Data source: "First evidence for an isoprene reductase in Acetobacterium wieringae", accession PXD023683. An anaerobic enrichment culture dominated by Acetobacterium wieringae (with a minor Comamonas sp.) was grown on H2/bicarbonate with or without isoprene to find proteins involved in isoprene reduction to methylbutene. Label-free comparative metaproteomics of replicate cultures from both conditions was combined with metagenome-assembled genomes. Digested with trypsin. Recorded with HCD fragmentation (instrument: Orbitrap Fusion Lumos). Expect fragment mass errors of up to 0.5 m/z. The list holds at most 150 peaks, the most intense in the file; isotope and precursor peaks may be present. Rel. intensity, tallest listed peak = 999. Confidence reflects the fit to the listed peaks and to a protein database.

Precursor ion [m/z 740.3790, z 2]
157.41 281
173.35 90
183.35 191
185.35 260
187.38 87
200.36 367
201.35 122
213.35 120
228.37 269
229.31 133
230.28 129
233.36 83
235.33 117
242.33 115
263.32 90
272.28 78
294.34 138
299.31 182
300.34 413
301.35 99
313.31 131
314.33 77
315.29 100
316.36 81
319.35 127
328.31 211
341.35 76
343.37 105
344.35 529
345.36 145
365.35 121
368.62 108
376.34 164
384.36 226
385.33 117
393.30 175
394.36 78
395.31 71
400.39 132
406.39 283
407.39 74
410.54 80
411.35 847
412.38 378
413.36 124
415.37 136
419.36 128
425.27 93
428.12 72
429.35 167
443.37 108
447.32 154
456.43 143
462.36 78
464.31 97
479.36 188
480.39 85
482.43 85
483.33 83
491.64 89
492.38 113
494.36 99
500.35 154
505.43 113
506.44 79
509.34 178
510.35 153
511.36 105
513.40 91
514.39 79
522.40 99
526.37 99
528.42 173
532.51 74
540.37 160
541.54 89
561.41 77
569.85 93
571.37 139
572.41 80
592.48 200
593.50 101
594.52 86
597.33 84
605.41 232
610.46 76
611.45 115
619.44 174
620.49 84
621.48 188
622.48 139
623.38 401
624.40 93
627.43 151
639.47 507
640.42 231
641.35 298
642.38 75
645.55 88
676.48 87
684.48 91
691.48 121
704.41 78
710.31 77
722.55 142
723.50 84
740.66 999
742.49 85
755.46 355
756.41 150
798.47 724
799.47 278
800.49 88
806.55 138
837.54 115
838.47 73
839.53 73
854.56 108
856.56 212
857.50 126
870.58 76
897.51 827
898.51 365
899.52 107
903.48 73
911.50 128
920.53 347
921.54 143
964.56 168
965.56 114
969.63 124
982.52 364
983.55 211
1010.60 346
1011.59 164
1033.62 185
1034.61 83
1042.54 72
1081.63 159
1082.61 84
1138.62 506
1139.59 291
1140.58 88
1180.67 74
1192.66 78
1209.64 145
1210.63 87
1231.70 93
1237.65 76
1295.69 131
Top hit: ALDFLNDVLNAM(+15.99)K
Conf.: 0.90
Explained intensity: 14%
Bonds covered: 10 of 12
Observed mass: 1478.743 Da
Peak annotations: a(2) (157.41), b(2) (185.35), a(3) (272.28), y(2) (294.34), b(3) (300.34), y(3) (365.35), a(4) (419.36), b(4)-H2O (429.35), b(4) (447.32), y(4) (479.36), a(5) (532.51), y(5) (592.48), y(5)+i (593.50), y(6) (691.48), y(7) (806.55), b(8)-H2O (870.58), y(8) (920.53), y(8)+i (921.54), y(9) (1033.62), y(9)+i (1034.61), y(10) (1180.67), y(11) (1295.69)